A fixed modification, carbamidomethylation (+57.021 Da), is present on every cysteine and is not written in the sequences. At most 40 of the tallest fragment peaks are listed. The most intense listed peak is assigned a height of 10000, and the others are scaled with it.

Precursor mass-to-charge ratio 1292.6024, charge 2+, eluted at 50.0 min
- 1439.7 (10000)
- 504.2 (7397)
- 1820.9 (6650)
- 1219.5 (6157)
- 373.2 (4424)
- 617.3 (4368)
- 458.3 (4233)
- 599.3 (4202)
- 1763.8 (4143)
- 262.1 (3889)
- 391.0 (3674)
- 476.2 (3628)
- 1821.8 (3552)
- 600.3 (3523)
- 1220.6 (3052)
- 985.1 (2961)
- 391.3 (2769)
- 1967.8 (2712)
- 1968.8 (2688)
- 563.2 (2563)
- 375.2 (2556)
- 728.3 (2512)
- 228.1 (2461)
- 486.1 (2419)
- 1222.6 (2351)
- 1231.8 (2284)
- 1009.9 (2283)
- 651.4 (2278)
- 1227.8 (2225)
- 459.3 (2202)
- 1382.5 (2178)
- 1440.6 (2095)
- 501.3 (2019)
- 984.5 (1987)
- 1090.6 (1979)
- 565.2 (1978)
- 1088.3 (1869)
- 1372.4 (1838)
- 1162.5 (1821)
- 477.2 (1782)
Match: EFNILFGPNIGYGGTEFEYDSSK (99%)
PTMs: none
Formula: C119H166N26O39
Theoretical neutral mass: 2583.1805 Da
Matched intensity: 61%
Bond coverage: 11 of 22
From protein: Peptidase (Nmar_0973, A9A3D7)
Location: 257-279
Measured neutral mass: 2583.190 Da
Peak identities: {"y5": 599.3, "y6": 728.3, "y10": 1162.5, "y11": 1219.5, "y12": 1382.5, "y13": 1439.7, "y16": 1763.8, "y17": 1820.9, "y18": 1967.8, "y18^2+": 984.5, "b3": 391.0, "b4": 504.2, "b5": 617.3, "b3-H2O": 373.2, "b4-H2O": 486.1, "a4": 476.2, "y11 M+1": 1220.6, "y13 M+1": 1440.6, "y17 M+1": 1821.8, "y18 M+1": 1968.8}

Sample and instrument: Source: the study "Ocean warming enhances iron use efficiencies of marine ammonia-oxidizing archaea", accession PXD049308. This one is from Nitrosopumilus maritimus SCM1. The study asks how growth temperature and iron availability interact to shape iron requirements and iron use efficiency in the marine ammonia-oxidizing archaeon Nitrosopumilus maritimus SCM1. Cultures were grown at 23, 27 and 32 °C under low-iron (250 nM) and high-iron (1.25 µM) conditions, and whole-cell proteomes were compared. Experimental condition: strain: SCM1; material: whole cells; medium: trace metal clean medium with 1 mM ammonia. For digestion, trypsin was used. Instrument: Orbitrap Fusion. MS2 resolution: low (0.5 m/z tolerance).